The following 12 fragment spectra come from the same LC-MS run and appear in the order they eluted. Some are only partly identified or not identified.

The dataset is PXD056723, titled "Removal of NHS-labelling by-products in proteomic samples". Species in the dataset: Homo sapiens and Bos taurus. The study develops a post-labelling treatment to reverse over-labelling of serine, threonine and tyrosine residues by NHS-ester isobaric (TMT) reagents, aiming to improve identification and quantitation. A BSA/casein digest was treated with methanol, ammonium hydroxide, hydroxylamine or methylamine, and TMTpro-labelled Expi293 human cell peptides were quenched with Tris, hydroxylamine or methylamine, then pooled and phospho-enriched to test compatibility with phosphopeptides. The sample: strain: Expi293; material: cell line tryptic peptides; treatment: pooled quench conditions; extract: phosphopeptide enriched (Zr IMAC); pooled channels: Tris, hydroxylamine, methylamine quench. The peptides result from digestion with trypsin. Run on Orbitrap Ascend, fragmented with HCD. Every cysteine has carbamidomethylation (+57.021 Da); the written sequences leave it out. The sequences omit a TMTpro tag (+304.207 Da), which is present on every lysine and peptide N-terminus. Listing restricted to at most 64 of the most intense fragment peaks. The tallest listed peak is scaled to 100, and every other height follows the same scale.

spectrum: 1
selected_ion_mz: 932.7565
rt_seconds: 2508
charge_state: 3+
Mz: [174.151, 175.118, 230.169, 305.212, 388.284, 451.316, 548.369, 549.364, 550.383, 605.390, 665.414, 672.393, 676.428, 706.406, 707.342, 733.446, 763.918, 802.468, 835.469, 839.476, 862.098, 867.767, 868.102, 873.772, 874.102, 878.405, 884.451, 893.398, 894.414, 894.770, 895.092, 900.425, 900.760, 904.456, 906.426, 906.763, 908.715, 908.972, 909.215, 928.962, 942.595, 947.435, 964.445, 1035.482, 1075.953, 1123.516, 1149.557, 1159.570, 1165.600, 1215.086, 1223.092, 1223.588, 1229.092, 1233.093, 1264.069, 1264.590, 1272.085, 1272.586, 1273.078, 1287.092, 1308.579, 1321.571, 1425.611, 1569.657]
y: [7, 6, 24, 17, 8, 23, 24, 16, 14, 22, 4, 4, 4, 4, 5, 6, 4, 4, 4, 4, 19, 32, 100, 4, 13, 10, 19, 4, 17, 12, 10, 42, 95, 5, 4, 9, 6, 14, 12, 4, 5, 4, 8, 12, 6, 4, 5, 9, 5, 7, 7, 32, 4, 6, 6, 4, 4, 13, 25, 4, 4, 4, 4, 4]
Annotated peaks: intact tag = 305.212, y1 = 451.316, y2 = 548.369, y3 = 605.390, y4 = 676.428, b4 = 707.342, y5 = 733.446, y6-H3PO4 = 802.468, b7 = 964.445, b8 = 1035.482, b11 = 1308.579
Top candidate: SEGEGEAASADDGSLNTS(ph)GAGPK selected as M+1 [75%]; SEGEGEAASADDGS(ph)LNTSGAGPK selected as M+1 [5%]; SEGEGEAASADDGSLNT(ph)SGAGPK selected as M+1 [5%]
Positional isomers that this scan does not fully resolve.
Observed mass: 2795.248 Da (M+1 peak)

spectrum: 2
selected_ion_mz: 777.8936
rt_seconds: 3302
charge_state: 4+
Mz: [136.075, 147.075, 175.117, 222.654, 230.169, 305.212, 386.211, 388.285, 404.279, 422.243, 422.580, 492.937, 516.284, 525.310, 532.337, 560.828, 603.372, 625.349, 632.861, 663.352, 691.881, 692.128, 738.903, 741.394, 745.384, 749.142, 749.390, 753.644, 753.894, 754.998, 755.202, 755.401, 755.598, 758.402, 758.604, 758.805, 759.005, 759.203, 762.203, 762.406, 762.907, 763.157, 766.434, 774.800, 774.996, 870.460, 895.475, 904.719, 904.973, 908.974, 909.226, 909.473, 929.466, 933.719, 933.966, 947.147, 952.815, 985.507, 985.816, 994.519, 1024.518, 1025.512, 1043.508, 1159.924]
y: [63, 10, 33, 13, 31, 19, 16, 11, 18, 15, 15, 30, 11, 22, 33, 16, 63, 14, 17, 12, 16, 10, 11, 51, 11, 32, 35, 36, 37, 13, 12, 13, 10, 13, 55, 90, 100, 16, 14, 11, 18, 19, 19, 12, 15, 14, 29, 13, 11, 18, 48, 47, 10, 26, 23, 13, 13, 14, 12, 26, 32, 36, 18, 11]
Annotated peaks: immonium Y = 136.075, y1 = 175.117, y3++ = 222.654, intact tag = 305.212, b1 = 404.279, y8+++ = 422.243, y8+++ isotope = 422.580, y10+++ = 492.937, b2 = 532.337, b3 = 603.372, y8++ = 632.861, y10++ = 738.903, b4 = 766.434, b5 = 895.475, b6 = 1024.518
Top candidate: VQAYEEPS(ph)VASSPN(deam)GKESDLRR [45%]; VQAYEEPSVASS(ph)PNGKESDLRR selected as M+1 [25%]; VQAYEEPS(ph)VASSPNGKESDLRR selected as M+1 [10%]; VQAYEEPSVAS(ph)SPNGKESDLRR selected as M+1 [10%]
Observed mass: 3107.545 Da

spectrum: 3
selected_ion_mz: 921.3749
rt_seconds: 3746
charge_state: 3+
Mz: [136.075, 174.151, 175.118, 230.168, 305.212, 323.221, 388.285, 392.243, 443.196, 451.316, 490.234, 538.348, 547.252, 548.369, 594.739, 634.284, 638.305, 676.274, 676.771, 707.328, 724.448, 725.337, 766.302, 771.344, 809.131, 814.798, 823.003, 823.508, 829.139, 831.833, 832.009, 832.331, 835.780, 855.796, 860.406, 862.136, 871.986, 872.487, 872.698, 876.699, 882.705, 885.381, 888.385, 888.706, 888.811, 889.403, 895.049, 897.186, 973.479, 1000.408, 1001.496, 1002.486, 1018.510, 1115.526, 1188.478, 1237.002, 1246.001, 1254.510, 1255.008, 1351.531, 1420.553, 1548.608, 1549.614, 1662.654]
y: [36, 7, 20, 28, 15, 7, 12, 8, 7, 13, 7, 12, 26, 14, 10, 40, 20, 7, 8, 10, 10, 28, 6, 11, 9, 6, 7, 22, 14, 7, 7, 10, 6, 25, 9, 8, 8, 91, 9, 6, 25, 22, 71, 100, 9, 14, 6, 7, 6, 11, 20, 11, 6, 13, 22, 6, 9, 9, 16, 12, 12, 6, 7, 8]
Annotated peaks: immonium Y = 136.075, y1 = 175.118, intact tag = 305.212, b1 = 392.243, y10++ = 443.196, y6 = 490.234, y7 = 547.252, y13++ = 594.739, y8 = 634.284, b3 = 638.305, y14++ = 676.274, y14++ isotope = 676.771, b4-H2O = 707.328, b4 = 725.337, y9 = 771.344, y16-H2O++ = 814.798, y17-H3PO4++ = 831.833, y17-H3PO4++ isotope = 832.331, y10 = 885.381, parent-H3PO4+++ = 888.385, y11 = 1000.408, b6 = 1001.496, b7 = 1115.526, y13 = 1188.478, y14 = 1351.531, y15-H3PO4 = 1420.553, y16-H3PO4 = 1548.608, y16-H3PO4 isotope = 1549.614, y17-H3PO4 = 1662.654
Top candidate: SMDSYLNQS(ph)YGMDNHSGGGGGSR selected as M+1 [99%]
Calculated mass: 2760.1230 Da
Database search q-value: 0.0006
Observed mass: 2761.103 Da (M+1 peak)

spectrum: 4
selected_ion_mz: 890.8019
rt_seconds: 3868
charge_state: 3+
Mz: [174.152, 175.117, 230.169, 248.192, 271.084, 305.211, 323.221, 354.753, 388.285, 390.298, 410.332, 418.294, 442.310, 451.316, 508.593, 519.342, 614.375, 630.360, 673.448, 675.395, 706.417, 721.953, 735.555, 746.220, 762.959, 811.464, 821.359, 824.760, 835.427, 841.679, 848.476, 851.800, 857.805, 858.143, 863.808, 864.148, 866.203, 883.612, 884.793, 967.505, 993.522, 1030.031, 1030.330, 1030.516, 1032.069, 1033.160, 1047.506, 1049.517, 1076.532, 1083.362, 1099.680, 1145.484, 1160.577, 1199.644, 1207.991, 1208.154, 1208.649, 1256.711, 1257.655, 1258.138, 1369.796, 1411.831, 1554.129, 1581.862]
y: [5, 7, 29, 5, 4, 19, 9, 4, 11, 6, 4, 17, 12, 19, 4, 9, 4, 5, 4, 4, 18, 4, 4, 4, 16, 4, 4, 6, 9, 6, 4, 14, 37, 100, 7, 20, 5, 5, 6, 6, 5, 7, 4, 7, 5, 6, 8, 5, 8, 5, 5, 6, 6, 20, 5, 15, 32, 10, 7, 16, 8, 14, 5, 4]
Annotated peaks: intact tag = 305.211, a1 = 390.298, b1 = 418.294, y2++ = 442.310, y1 = 451.316, b2 = 519.342, y5++ = 614.375, b4-H3PO4 = 675.395, y7++ = 706.417, y8++ = 762.959, y9-H2O++ = 811.464, b5-H3PO4 = 835.427, parent-H3PO4+++ = 857.805, parent-H3PO4+++ isotope = 858.143, y2 = 883.612, parent-NH3+++ = 884.793, b7-H3PO4 = 1047.506, y4 = 1099.680, b7 = 1145.484, b8-H3PO4 = 1160.577, y7 = 1411.831
Top candidate: LTSS(ph)CPDLPSQTDKK selected as M+1 [50%]; LTS(ph)SCPDLPSQTDKK selected as M+1 [45%]
Positional isomers that this scan does not fully resolve.
Observed mass: 2669.384 Da (M+1 peak)

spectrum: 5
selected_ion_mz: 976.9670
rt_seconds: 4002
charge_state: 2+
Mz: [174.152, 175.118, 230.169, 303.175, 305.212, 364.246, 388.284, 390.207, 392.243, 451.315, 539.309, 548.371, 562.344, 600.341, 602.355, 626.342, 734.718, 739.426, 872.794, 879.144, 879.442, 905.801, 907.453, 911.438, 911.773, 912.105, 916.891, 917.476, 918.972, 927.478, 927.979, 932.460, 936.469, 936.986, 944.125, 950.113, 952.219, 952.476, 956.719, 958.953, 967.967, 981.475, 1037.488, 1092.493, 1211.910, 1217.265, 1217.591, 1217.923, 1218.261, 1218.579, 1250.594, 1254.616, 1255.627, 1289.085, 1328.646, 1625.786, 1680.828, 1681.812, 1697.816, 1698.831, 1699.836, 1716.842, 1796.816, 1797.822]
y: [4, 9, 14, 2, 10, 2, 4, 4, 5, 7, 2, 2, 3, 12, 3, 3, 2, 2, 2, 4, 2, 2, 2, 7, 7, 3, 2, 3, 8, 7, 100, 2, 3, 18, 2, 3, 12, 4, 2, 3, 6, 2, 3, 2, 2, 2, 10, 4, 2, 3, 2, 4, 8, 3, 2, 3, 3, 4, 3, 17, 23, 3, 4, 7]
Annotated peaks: y1 = 175.118, y2 = 303.175, intact tag = 305.212, a1 = 364.246, y3 = 390.207, b1 = 392.243, b2 = 539.309, y5 = 600.341, b3 = 626.342, b4 = 739.426, parent-H3PO4++ = 927.478, parent-H3PO4++ isotope = 927.979, b10-H3PO4 = 1254.616, b10-H3PO4 isotope = 1255.627
Top candidate: SFSLASSSNS(ph)PISQR selected as M+1 [50%]; SFSLAS(ph)SSNSPISQR selected as M+1 [20%]; SFSLASS(ph)SNSPISQR selected as M+1 [10%]; SFSLASSS(ph)NSPISQR selected as M+1 [10%]
Positional isomers that this scan does not fully resolve.
Observed mass: 1951.919 Da (M+1 peak)

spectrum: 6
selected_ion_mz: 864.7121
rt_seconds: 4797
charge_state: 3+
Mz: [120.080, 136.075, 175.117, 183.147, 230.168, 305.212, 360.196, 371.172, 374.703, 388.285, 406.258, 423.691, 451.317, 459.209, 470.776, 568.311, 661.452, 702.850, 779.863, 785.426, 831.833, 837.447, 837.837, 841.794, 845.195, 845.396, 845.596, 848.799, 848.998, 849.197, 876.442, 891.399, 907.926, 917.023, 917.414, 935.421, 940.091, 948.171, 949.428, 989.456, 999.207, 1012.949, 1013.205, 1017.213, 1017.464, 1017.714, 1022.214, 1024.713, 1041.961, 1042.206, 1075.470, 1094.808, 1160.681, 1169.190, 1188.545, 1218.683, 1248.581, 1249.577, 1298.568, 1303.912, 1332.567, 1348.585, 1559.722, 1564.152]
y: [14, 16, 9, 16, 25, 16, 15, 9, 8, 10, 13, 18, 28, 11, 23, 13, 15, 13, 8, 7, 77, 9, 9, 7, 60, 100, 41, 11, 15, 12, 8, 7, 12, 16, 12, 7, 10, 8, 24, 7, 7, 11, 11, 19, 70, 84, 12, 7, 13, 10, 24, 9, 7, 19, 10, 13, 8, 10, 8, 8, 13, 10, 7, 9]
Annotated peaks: immonium F = 120.080, y1 = 175.117, intact tag = 305.212, y3 = 360.196, b5-H2O++ = 423.691, b6-H2O++ = 459.209, b3-H3PO4 = 568.311, y14-H3PO4++ = 779.863, b6-H3PO4 = 837.447, b6-H2O = 917.414, b6 = 935.421, y8 = 949.428, y10-H3PO4 = 1075.470, y11-H3PO4 = 1188.545, y12-H3PO4 = 1348.585
Top candidate: HGS(ph)PTAPICLGS(ph)PEFTDQGR selected as M+1 [85%]
Calculated mass: 2590.1249 Da
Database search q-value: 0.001
Observed mass: 2591.114 Da (M+1 peak)

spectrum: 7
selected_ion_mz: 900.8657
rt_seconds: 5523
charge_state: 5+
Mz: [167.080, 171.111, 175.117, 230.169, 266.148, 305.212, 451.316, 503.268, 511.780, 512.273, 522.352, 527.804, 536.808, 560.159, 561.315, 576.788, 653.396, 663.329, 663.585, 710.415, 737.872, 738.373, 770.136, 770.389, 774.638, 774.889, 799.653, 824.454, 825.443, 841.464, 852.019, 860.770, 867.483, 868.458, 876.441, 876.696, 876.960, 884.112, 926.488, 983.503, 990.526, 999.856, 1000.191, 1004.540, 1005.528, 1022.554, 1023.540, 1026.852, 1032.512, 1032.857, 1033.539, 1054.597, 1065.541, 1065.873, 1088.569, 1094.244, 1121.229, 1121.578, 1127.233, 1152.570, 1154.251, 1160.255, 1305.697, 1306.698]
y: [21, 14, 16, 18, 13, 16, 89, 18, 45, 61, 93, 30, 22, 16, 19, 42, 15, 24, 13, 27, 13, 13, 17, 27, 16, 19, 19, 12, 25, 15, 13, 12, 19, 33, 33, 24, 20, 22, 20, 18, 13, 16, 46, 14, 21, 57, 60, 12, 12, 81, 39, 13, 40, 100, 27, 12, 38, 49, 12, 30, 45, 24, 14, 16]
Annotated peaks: intact tag = 305.212, y1 = 451.316, y7-NH3++ = 503.268, y7++ = 511.780, y2 = 522.352, b7-H3PO4++ = 527.804, y8++ = 561.315, b7++ = 576.788, y3 = 653.396, y4 = 710.415, y5 = 824.454, b9++ = 841.464, b18+++ = 860.770, y14++ = 867.483, y7-H2O = 1004.540, y7-NH3 = 1005.528, y7 = 1022.554, b23+++ = 1032.512, b7-H3PO4 = 1054.597, b24+++ = 1065.541, b24+++ isotope = 1065.873, b7 = 1152.570, y10 = 1305.697, y10 isotope = 1306.698
Top candidate: RRVS(ph)GPDPKPGSNCSPAQSVLSEVPSVPTNGMAK selected as M+1 [55%]; RRVS(ph)GPDPKPGSNCSPAQSVLSEVPSVPTN(deam)GMAK [25%]; RRVS(ph)GPDPKPGSN(deam)CSPAQSVLSEVPSVPTNGMAK [10%]
Either deamidation, or the instrument picked a heavier isotope.
Observed mass: 4499.292 Da (M+1 peak)

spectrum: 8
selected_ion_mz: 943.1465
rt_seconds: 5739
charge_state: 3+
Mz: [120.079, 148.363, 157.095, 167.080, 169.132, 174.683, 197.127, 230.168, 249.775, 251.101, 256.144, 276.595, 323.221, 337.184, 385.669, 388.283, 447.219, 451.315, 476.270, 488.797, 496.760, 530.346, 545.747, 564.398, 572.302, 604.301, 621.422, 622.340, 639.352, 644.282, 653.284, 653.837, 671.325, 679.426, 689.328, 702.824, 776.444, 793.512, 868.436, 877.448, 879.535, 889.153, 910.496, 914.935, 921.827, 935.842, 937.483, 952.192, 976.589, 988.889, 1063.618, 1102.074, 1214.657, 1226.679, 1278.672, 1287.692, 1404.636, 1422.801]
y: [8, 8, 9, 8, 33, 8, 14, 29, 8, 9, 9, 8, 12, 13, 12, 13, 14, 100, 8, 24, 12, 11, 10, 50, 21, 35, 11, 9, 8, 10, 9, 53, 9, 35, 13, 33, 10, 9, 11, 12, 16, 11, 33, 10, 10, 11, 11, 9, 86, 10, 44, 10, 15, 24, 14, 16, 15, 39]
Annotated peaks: internal VP-CO = 169.132, internal VP = 197.127, internal YS = 251.101, internal PVYS = 447.219, y1 = 451.315, y6++ = 488.797, b6-H3PO4++ = 496.760, b6++ = 545.747, y2 = 564.398, b8-H3PO4++ = 604.301, b8-H2O++ = 644.282, b8++ = 653.284, b9-H3PO4++ = 653.837, y3 = 679.426, b9++ = 702.824, y5 = 879.535, y6 = 976.589, y7 = 1063.618, y8 = 1226.679, b9 = 1404.636, y10 = 1422.801
Top candidate: RSLS(ph)M(ox)DSQVPVYSPSIDLK selected as M+1 [55%]; RS(ph)LSM(ox)DSQVPVYSPSIDLK selected as M+1 [40%]
Positional isomers that this scan does not fully resolve.
Observed mass: 2826.418 Da (M+1 peak)

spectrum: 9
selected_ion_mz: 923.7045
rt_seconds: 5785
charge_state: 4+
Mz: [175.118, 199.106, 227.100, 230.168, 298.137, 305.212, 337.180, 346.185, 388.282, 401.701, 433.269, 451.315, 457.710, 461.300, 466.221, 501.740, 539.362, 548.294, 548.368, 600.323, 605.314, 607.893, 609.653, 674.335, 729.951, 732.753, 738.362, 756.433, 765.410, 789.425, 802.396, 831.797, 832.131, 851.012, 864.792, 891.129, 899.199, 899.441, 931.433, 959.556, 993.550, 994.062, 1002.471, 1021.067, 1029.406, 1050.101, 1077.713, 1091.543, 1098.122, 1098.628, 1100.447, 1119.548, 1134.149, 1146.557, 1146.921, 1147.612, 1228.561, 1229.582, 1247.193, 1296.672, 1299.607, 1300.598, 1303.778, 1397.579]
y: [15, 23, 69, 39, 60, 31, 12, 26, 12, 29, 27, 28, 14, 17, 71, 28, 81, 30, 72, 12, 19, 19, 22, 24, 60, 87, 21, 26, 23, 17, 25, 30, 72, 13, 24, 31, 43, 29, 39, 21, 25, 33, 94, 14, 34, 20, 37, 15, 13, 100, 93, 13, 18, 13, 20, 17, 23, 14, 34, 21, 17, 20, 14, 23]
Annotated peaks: internal PE-CO = 199.106, internal PE = 227.100, internal EAP = 298.137, intact tag = 305.212, b1 = 433.269, y1 = 451.315, y4++ = 539.362, b2 = 548.294, y2 = 548.368, b3 = 605.314, y5++ = 607.893, b4-H3PO4 = 674.335, y7++ = 729.951, y14+++ = 765.410, b5-H3PO4 = 802.396, y9++ = 851.012, b6-H3PO4 = 931.433, y12-H3PO4++ = 993.550, b7-H3PO4 = 1002.471, b6 = 1029.406, y13-H3PO4++ = 1050.101, y4 = 1077.713, y14-H3PO4++ = 1098.628, b7 = 1100.447, y15-H3PO4++ = 1134.149, y14++ = 1147.612, b9-H3PO4 = 1228.561, y17-H3PO4++ = 1247.193, b10-H3PO4 = 1299.607, b10 = 1397.579
Top candidate: QDGS(ph)QEAPEAPLS(ph)SELEPFHPKPK selected as M+1 [50%]; QDGS(ph)QEAPEAPLSS(ph)ELEPFHPKPK selected as M+1 [50%]
Positional isomers that this scan does not fully resolve.
Observed mass: 3690.789 Da (M+1 peak)

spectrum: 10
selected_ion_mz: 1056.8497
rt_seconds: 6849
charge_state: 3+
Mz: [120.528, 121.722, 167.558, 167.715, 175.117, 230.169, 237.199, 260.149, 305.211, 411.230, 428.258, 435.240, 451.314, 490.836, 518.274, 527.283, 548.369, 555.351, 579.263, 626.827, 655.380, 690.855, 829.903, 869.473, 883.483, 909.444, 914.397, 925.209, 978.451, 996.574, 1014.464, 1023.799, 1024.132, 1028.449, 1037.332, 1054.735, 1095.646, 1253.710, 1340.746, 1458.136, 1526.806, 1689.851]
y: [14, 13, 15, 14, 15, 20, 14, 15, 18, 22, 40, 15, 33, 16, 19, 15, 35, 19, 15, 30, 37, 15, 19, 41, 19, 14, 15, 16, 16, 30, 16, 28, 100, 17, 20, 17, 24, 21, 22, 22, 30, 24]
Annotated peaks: y1 = 175.117, intact tag = 305.211, y4-NH3 = 411.230, y4 = 428.258, b6-H3PO4++ = 435.240, b8-H3PO4++ = 527.283, b2 = 555.351, b10-H3PO4++ = 626.827, y6 = 655.380, b11-H3PO4++ = 690.855, b13-H3PO4++ = 829.903, b6-H3PO4 = 869.473, y8 = 883.483, b14++ = 914.397, y9 = 996.574, b17-NH3++ = 1028.449, y10 = 1095.646, y12 = 1253.710, y13 = 1340.746, y15 = 1526.806, y16 = 1689.851
Top candidate: LHSSAS(ph)PSAQQYDASSAVLLDNLPGVR selected as M+1 [65%]; LHSS(ph)ASPSAQQYDASSAVLLDNLPGVR selected as M+1 [15%]; LHS(ph)SASPSAQQYDASSAVLLDNLPGVR selected as M+1 [15%]
Positional isomers that this scan does not fully resolve.
Observed mass: 3167.527 Da (M+1 peak)

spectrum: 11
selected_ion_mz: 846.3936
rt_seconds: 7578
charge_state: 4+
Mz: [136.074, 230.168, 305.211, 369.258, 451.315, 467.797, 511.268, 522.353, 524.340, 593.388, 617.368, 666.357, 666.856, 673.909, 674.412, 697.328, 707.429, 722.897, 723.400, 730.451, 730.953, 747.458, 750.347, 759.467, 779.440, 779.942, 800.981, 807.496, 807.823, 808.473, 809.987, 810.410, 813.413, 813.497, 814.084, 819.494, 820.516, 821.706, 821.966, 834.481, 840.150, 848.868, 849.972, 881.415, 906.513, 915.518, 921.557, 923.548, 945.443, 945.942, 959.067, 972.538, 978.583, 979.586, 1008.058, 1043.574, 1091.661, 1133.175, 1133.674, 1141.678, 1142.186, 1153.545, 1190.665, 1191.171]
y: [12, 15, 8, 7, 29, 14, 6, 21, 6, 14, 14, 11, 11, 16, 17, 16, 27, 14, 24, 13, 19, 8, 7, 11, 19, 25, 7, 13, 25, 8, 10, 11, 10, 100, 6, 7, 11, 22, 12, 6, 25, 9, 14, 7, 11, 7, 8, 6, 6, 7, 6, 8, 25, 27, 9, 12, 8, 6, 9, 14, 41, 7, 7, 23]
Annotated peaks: immonium Y = 136.074, intact tag = 305.211, y5 = 511.268, y7 = 697.328, b11-H3PO4++ = 750.347, y8 = 810.410, b12++ = 848.868, b13-H3PO4++ = 881.415, b14-H3PO4++ = 945.443, b14-H3PO4++ isotope = 945.942, y11 = 1153.545
Top candidate: AT(ph)DSFSGRFEDVYQLQEDVLGEGAHAR selected as M+1 [40%]; ATDS(ph)FSGRFEDVYQLQEDVLGEGAHAR selected as M+1 [35%]; ATDSFS(ph)GRFEDVYQLQEDVLGEGAHAR selected as M+1 [15%]
Positional isomers that this scan does not fully resolve.
Observed mass: 3381.545 Da (M+1 peak)

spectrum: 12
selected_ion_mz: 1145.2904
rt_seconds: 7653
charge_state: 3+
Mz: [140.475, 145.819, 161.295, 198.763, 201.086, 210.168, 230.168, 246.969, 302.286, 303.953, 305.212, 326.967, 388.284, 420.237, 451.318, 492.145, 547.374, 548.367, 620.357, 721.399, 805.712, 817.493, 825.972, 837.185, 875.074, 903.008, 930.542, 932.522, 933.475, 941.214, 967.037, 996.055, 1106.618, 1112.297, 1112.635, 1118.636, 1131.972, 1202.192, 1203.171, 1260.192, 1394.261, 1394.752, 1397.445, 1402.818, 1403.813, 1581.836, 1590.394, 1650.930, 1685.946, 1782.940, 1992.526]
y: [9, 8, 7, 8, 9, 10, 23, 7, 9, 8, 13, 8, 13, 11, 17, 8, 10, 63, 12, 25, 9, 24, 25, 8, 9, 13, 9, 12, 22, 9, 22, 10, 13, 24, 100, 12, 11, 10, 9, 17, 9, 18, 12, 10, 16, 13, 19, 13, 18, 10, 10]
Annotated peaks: intact tag = 305.212, b1 = 420.237, y1 = 451.318, y2 = 548.367, b3 = 620.357, b4 = 721.399, y5-H3PO4 = 817.493, b10++ = 825.972, b12++ = 903.008, y6-H3PO4 = 932.522, b6 = 933.475, b13++ = 967.037, parent-H3PO4+++ = 1112.297, parent-H3PO4+++ isotope = 1112.635, b17++ = 1202.192, b21-H3PO4++ = 1394.261, b21-H3PO4++ isotope = 1394.752, y10-H3PO4 = 1402.818, y10-H3PO4 isotope = 1403.813, b10 = 1650.930, y13 = 1782.940
Top candidate: DSITPDIATKPGQPLFLDSIS(ph)PK selected as M+1 [75%]; DSITPDIATKPGQPLFLDS(ph)ISPK selected as M+1 [10%]
Positional isomers that this scan does not fully resolve.
Observed mass: 3432.849 Da (M+1 peak)